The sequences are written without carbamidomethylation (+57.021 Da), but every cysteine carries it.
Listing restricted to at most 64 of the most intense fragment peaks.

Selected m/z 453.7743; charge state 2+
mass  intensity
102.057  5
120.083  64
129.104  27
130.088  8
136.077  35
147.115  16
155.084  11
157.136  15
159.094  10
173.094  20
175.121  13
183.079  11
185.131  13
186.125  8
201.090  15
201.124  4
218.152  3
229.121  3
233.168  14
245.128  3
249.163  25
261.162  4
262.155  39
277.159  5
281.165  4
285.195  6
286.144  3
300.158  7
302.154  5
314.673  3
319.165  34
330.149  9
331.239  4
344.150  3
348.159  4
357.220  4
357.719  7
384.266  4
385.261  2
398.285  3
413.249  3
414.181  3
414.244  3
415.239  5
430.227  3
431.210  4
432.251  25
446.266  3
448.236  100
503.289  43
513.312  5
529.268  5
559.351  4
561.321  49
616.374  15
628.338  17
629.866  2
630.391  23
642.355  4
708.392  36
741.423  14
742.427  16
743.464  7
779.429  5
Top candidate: YLALDLAK
Match confidence: secure, 99%
PTMs: none | Molecular formula: C43H71N9O12 | Theoretical neutral mass: 905.5222 Da | Error: +13.0 ppm | Intensity explained: 20% | Bond coverage: 6 of 7 | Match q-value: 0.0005 | Species: Carnobacterium maltaromaticum | Residues whose order the peaks leave open: Y1-L2
Assignments:
136.077  immonium Y
129.104  y1-H2O+
249.163  a2+
630.391  y6+
147.115  y1+
742.427  b7-H2O+
130.088  y1-NH3+
277.159  b2+
201.124  y2-NH3+
559.351  y5+
331.239  y3+
218.152  y2+
446.266  y4+
Looks chimeric with: VGKVEDILALGDK/3 at m/z 452.93, with b3+ 285.195, y3+ 319.165, b4+ 384.266, y4+ 432.251, y5+ 503.289, b5+ 513.312, y6+ 616.374, b6+ 628.338, b7+ 741.423

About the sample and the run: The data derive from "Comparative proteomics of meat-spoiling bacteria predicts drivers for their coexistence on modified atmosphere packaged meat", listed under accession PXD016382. Conditions of this sample: material: bacterial cells; medium: meat simulation medium; time: exponential growth phase. The protein sample was treated with trypsin for digestion. Fragmentation was carried out by HCD, with Q Exactive HF-X as the instrument.